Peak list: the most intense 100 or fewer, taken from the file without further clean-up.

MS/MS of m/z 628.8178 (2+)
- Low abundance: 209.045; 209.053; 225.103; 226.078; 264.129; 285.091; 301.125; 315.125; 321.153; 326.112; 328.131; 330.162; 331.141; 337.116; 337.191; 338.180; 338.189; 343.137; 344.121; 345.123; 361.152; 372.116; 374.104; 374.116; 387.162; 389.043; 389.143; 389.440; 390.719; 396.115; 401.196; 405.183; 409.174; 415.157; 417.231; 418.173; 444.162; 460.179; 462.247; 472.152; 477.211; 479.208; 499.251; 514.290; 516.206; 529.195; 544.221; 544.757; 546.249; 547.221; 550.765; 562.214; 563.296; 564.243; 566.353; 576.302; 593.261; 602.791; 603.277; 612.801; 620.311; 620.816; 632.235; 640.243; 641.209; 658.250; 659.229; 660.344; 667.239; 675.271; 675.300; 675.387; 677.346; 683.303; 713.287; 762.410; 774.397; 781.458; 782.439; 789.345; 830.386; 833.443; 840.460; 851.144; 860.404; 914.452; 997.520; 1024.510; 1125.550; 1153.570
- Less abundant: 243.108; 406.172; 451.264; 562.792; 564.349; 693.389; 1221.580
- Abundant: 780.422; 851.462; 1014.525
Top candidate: NQYASELIYR
Assignment confidence: 0.99
Calculated mass: 1255.6197 Da
Mass error: +1.1 ppm
Matched intensity: 68%
From protein: Porin (SAMN05444388_101124, A0A1M5FVJ1)
Protein's organism: Flavobacterium johnsoniae
Cleavage: one end was not made by the enzyme
Order not fixed by the main ion series: N1-Q2, Y9-R10
Ion assignments:
ion	m/z
y2	338.18
y3	451.26
y4	564.35
y5	693.39
y6	780.42
y6²⁺	390.72
y7	851.46
y8	1014.53
b2	243.11
b3	406.17
b4	477.21
b5	564.24
y2-NH3	321.15
y5-H2O	675.39
y5-H2O²⁺	338.19
y6-H2O	762.41
y7-H2O	833.44
y7-H2O²⁺	417.23
y8-NH3²⁺	499.25
y9-NH3	1125.55
y9-H2O²⁺	562.79
b2-NH3	226.08
b3-NH3	389.14
b4-NH3	460.18
b5-NH3	547.22
b6-H2O	675.27
b7-NH3	789.35
precursor-NH3²⁺	620.31
y9-H2O²⁺ iso1	563.30
precursor-NH3²⁺ iso1	620.82

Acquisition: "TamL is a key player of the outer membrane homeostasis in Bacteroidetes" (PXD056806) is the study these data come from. The sample material stems from Flavobacterium johnsoniae. Recorded for this sample: medium: CYE medium. Enzyme: trypsin. The mass spectrometer used for acquisition was timsTOF Pro.